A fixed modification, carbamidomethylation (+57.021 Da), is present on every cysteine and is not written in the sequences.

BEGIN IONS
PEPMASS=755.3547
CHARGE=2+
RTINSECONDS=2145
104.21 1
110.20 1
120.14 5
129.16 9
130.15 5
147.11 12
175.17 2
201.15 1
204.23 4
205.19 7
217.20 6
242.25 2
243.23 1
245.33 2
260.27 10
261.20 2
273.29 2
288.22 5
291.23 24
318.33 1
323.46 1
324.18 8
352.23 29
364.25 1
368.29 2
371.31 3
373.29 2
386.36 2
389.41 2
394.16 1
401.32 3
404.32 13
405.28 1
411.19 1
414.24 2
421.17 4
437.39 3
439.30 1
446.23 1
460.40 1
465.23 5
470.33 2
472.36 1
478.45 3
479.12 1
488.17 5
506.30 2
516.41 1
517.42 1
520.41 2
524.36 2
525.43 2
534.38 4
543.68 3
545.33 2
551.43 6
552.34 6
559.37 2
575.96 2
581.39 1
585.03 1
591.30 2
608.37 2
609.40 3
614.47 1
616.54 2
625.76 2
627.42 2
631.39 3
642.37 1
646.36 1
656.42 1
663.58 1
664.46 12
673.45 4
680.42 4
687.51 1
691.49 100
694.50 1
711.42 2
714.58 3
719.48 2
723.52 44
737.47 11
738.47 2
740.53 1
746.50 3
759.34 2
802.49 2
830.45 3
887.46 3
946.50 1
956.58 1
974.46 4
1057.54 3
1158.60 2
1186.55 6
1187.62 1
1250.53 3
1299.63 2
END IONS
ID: MIDRDQAGSM(+15.99)ELK (confidence 0.99)
PTMs: oxidation on M10 | Elemental formula: C60H104N18O23S2 | Monoisotopic mass: 1508.6963 Da | Backbone bonds with an ion: 9 of 12 | Observed mass: 1508.695 Da | Residues the ladder does not order: M1-I2, R4-D5, M10-E11
Fragment ions:
| m/z | ion |
|---|---|
| 147.11 | y1 |
| 260.27 | y2 |
| 680.42 | y6 |
| 575.96 | y10^2 |
| 245.33 | b2 |
| 631.39 | b5 |
| 759.34 | b6 |
| 830.45 | b7 |
| 887.46 | b8 |
| 974.46 | b9 |
| 1250.53 | b11 |
| 129.16 | y1-H2O |
| 371.31 | y3-H2O |
| 217.20 | a2 |
| 802.49 | a7 |
| 746.50 | p-H2O^2 |

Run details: The biological source of the sample is Salmonella phage SPN3US. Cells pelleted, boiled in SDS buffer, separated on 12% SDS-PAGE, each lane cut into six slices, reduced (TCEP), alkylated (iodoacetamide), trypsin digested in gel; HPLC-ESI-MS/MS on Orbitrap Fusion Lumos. Recorded for this sample: material: cells; medium: M9CA medium with glucose. Proteins were proteolysed with trypsin. Instrument | Orbitrap Fusion Lumos. Fragment m/z values are accurate only to about 0.5.